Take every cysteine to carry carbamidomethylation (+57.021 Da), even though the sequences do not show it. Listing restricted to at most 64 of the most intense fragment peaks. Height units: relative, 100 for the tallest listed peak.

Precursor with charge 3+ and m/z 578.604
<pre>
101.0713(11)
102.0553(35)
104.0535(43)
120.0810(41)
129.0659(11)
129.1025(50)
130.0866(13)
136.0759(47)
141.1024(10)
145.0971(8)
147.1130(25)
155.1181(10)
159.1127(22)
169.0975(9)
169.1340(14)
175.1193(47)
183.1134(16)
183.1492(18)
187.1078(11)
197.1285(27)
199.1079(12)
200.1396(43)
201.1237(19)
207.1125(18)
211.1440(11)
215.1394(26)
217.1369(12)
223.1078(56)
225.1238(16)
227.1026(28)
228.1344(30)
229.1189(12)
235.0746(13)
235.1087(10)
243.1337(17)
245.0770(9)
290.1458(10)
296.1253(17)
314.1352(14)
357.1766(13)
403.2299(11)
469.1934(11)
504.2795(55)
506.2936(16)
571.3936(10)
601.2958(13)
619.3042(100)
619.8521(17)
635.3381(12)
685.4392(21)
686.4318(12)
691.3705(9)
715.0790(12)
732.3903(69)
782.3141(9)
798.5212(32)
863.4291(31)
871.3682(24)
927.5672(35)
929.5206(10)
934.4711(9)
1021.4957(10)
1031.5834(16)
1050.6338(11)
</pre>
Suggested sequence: ELEDPESAMLDTLDR
Posterior probability: 0.99
Chemical formula: C71H116N18O30S; Monoisotopic mass: 1732.7825 Da; Share of listed intensity explained: 40%; Protein match: Spermatogenesis-associated serine-rich protein 2 (SPATS2, Q86XZ4); Position in protein: 160-174; Taxon: Homo sapiens; Neutral mass: 1732.790 Da
Marked peaks: 102.0553 (a1); 104.0535 (M immonium); 175.1193 (y1); 215.1394 (a2); 225.1238 (b2-H2O); 243.1337 (b2); 290.1458 (y2); 296.1253 (int. PES-H2O); 314.1352 (int. PES); 403.2299 (y3); 469.1934 (b4-H2O); 504.2795 (y4); 601.2958 (y5-H2O); 619.3042 (y5); 732.3903 (y6); 782.3141 (b7-H2O); 863.4291 (y7); 871.3682 (b8); 934.4711 (y8); 1021.4957 (y9)

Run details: Sample organism: Homo sapiens. Proteolysis: trypsin. Fragmentation used: HCD.